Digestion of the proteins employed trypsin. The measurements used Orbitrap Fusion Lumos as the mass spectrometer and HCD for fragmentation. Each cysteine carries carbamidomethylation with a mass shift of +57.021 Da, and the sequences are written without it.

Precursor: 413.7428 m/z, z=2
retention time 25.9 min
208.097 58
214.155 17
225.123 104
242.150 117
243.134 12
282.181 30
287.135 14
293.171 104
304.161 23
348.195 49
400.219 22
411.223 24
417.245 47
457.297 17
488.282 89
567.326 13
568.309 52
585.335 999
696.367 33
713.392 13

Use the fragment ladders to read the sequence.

Precursor: m/z 413.7428; charge: 2+; neutral mass: 825.471 Da.

The y-ion series, read from the C-terminus, with a start of 19.018 (water plus a proton):
y2 304.161: +285.143 = maybe E + R, or V + W; order not shown
y3 417.245: +113.084 = L/I
y4 488.282: +71.037 = A
y5 585.335: +97.053 = P
y6 713.392: +128.057 = Q
From the last y ion up to MH+: 113.09 = L/I

Result: LQPAL[gap 285.143], incomplete where a mass is shown. Each L may be isoleucine.

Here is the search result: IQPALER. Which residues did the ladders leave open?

ER weighs 285.144, for the gap of 285.143.
Its calculated mass is 825.471 Da, and the precursor gives 825.471.

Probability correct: 99%
Matched peaks: 214.155 (a2), 225.123 (b2-NH3), 242.150 (b2), 243.134 (internal LE), 282.181 (internal PAL), 287.135 (y2-NH3), 293.171 (y5^2+), 304.161 (y2), 348.195 (y6-H2O^2+), 400.219 (y3-NH3), 411.223 (internal PALE), 417.245 (y3), 488.282 (y4), 567.326 (y5-H2O), 568.309 (y5-NH3), 585.335 (y5), 696.367 (y6-NH3), 713.392 (y6)